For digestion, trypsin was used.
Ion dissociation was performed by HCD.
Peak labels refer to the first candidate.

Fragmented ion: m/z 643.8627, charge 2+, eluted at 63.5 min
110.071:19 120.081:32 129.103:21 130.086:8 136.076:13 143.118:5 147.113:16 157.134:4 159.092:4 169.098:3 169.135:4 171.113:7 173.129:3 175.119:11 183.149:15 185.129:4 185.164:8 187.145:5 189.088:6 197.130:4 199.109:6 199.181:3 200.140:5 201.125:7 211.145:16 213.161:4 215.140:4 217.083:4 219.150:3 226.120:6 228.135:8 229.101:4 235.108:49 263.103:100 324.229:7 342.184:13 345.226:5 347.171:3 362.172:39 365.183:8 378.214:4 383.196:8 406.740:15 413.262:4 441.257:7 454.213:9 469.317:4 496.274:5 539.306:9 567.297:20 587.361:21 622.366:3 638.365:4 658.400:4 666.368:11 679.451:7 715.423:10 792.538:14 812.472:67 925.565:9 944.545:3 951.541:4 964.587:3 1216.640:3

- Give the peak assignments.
  imm(F) = 120.081 | y1-H2O = 129.103 | y1-NH3 = 130.086 | y1 = 147.113 | int. AP = 169.098 | int. LP-CO = 183.149 | int. VL-CO = 185.164 | int. LP = 211.145 | int. VL = 213.161 | int. PGA = 226.120 | int. PM = 229.101 | a2 = 235.108 | b2 = 263.103 | int. PML = 342.184 | b3 = 362.172 | y8^2+ = 406.740 | int. PMLV = 441.257 | int. PGAPM = 454.213 | int. PGAPML = 567.297 | y5 = 587.361 | y6 = 658.400 | y7 = 715.423 | y8 = 812.472 | y9 = 925.565

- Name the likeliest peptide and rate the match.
  1) DFVLPGAPMLVK: firm, 99%

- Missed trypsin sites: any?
  None were missed.

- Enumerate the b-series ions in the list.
  b2 and b3.